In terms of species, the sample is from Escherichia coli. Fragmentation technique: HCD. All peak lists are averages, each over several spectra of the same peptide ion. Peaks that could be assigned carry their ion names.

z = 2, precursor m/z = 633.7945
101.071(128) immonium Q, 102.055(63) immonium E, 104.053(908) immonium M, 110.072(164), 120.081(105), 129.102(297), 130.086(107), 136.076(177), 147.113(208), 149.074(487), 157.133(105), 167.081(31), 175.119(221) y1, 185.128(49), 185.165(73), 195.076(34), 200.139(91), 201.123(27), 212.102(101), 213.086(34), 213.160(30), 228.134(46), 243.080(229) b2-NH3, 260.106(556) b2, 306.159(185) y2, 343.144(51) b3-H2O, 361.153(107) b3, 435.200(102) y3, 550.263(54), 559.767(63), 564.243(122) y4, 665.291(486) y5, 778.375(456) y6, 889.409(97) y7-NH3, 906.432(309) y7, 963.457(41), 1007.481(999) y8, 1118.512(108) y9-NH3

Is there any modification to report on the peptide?
None.

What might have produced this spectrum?
  MQTQLTEEMR | 99%